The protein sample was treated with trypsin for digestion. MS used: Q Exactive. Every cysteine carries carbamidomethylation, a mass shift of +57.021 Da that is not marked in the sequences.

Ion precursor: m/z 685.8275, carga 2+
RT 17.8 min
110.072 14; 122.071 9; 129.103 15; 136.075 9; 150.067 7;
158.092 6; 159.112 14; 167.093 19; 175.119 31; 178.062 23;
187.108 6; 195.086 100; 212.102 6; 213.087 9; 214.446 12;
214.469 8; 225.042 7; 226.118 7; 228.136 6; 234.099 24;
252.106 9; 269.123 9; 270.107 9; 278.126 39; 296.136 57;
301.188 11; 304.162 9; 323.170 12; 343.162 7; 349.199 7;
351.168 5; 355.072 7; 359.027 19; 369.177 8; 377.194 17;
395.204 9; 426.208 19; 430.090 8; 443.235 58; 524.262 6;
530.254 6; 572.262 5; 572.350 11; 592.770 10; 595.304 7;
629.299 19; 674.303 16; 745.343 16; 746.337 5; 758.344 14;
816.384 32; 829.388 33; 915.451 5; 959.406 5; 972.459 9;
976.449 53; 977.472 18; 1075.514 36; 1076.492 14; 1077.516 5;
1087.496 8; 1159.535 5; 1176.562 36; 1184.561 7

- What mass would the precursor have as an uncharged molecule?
  The m/z less the proton mass (1.00728), all multiplied by 2, is 1369.640 Da.

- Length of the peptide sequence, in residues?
  Length: 13 residues.

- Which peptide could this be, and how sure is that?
  GHTVFAEGEPGNR
Probability correct: 99%

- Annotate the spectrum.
  110.072: Imm-H | 158.092: y1-NH3 | 167.093: a2 | 175.119: y1 | 195.086: b2 | 269.123: internal PGN | 278.126: b3-H2O | 296.136: b3 | 377.194: b4-H2O | 395.204: b4 | 426.208: y4-NH3 | 443.235: y4 | 524.262: b5-H2O | 595.304: b6-H2O | 629.299: y6 | 758.344: y7 | 976.449: y9 | 1075.514: y10 | 1159.535: y11-NH3 | 1176.562: y11